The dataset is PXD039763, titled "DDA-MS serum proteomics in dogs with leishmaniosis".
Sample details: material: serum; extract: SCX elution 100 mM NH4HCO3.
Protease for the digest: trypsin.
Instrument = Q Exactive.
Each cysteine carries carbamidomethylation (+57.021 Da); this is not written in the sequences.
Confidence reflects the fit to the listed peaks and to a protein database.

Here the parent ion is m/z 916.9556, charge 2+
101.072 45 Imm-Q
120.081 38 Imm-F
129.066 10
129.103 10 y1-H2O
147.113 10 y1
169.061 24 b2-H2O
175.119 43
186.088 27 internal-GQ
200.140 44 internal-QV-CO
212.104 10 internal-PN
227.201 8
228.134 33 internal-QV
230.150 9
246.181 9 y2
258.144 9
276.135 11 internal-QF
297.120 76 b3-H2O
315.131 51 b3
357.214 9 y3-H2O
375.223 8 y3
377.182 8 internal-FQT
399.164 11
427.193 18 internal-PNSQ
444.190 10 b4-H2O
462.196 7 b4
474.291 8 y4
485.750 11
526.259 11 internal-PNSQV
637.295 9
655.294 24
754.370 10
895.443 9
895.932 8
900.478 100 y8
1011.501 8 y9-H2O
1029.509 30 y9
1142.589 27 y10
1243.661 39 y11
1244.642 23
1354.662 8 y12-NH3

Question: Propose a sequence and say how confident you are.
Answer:
1. EGQFQTLEPNSQVEVK (prob. 0.99)

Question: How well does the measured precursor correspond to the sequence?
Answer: The computed m/z is 916.9549; the error is therefore +0.8 ppm.

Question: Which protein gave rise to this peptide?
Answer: Complement C3 (LOC484960, A0A8C0P4C6), residues 570 to 585.

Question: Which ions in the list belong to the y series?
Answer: y1, y2, y3, y4, y8, y9, y10 and y11.

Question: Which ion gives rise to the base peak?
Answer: You are looking at y8 at m/z 900.478, which corresponds to the last 8 residues (PNSQVEVK), charge 1+.